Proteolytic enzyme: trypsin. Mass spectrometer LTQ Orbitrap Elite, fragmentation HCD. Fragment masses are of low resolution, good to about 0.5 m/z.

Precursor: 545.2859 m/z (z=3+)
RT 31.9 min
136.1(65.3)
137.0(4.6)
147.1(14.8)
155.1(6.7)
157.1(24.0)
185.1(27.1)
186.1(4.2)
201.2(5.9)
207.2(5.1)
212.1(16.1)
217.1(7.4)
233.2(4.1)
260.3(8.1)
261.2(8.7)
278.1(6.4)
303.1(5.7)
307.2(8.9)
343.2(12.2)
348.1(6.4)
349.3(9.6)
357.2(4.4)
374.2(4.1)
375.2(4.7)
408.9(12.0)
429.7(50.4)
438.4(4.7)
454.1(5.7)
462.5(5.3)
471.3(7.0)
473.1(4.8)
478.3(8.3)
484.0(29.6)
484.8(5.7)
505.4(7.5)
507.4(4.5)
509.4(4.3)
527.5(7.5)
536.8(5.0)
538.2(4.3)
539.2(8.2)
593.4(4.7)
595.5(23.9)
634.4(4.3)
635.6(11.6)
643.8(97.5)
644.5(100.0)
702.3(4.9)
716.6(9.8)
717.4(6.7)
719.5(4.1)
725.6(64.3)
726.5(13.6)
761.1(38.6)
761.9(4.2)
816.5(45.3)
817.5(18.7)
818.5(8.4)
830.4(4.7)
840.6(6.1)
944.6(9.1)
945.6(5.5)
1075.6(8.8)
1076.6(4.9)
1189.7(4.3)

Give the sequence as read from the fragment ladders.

A neutral mass of 1632.836 Da follows from the precursor at m/z 545.2859 with charge 3+.

y series (read from the C-terminus; start 19.018, water plus a proton):
y1 147.1: +128.1 = K/Q
y2 278.1: +131.0 = M
y3 349.3: +71.2 = A
y4 478.3: +129.0 = E
y6 719.5: +241.2 = a mass that would fit K/Q + L/I
y7 816.5: +97.0 = P
y8 944.6: +128.1 = K/Q
y9 1075.6: +131.0 = M
y10 1189.7: +114.1 = N
The gap from the last y ion to the whole peptide (MH+) is 444.1, which corresponds to a gap that this step does not resolve

b series, reading in from the N-terminus, initial value a proton (1.007):
b2 185.1: +184.1 = a mass that would fit A + L/I, or P + S
b3 348.1: +163.0 = Y

Between the cleavages of b 348.1 and y 1189.7, by the precursor mass: 97.1 = P

Together the steps give (184.1 Da)YPNM(K/Q)P(241.2 Da)EAM(K/Q), with each open stretch written as its mass.

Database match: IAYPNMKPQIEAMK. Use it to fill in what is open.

184.1 Da is IA, whose residues add up to 184.121.
241.2 Da is QI, whose residues add up to 241.143.
Whole peptide: calculated 1632.837 Da, measured 1632.836.

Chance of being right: 0.99
Peak assignments: 136.1 = immonium Y; 147.1 = y1+; 185.1 = b2+; 261.2 = y2-NH3+; 278.1 = y2+; 348.1 = b3+; 349.3 = y3+; 408.9 = y7++; 429.7 = y11+++; 478.3 = y4+; 484.0 = y12+++; 539.2 = p-H2O+++; 595.5 = y10++; 634.4 = b11-H2O++; 643.8 = y11++ or b11++; 716.6 = y12-H2O++; 719.5 = y6+; 725.6 = y12++; 761.1 = y13++; 816.5 = y7+; 817.5 = y7+ isotope; 944.6 = y8+; 945.6 = y8+ isotope; 1075.6 = y9+; 1076.6 = y9+ isotope; 1189.7 = y10+